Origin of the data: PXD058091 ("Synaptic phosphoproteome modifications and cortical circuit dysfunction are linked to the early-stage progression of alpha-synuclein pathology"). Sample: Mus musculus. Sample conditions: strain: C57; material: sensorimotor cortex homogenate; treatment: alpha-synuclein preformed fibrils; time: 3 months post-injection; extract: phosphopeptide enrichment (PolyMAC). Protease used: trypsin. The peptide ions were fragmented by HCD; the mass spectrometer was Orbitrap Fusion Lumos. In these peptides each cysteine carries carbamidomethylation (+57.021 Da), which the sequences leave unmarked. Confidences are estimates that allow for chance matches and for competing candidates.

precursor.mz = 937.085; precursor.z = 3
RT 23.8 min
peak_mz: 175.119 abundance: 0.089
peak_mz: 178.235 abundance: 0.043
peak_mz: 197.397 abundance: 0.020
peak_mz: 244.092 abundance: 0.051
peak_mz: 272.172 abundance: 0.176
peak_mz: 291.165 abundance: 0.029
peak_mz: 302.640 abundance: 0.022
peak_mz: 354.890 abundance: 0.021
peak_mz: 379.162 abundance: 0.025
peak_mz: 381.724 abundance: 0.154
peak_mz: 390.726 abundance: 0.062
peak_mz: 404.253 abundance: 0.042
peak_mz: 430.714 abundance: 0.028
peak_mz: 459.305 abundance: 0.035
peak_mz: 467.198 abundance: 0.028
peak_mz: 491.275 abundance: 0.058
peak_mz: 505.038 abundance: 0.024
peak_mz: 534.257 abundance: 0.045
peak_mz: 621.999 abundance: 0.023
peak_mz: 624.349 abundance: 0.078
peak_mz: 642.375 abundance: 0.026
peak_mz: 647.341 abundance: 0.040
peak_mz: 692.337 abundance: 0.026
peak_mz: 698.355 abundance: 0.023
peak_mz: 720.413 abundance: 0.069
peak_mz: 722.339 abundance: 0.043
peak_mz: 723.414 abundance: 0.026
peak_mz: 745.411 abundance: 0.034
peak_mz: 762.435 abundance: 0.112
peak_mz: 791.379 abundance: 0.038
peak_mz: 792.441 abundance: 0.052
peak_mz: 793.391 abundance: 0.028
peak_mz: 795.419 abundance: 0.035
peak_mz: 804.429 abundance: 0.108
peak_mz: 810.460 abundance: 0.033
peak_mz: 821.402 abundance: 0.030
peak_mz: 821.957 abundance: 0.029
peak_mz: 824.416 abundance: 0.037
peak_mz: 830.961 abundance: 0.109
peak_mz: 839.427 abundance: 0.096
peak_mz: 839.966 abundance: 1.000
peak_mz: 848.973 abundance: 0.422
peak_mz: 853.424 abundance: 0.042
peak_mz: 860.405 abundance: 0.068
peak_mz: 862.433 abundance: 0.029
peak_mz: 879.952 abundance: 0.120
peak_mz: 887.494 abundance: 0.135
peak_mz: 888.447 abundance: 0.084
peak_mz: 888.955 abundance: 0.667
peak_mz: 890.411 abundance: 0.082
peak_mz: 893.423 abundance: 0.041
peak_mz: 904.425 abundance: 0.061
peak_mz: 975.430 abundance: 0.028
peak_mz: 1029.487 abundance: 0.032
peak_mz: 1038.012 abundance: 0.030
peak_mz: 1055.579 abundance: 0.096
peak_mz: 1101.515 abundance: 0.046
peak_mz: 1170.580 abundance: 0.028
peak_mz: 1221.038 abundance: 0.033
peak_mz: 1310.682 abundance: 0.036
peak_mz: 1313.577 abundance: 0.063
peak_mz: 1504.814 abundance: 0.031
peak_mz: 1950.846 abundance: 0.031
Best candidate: GADYTEPDSPREPPGGAHDPAPRS(+79.97)PR, good
Chemical formula: C115H174N37O44P
Cleavages seen: 6 of 25
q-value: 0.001
From protein: Voltage-dependent P/Q-type calcium channel subunit alpha-1A (Cacna1a, P97445)
Position in protein: 2295-2320
Protein's organism: Mus musculus
Peak assignments: 175.12 y1, 244.09 b3, 272.17 y2, 381.72 y7-H3PO4^2+, 430.71 y7^2+, 692.34 y5, 762.44 y7-H3PO4, 860.41 y7, 888.45 y17-H3PO4^2+, 904.43 prec-H3PO4^3+, 975.43 y8, 1029.49 y19-H2O^2+, 1038.01 y20-H3PO4^2+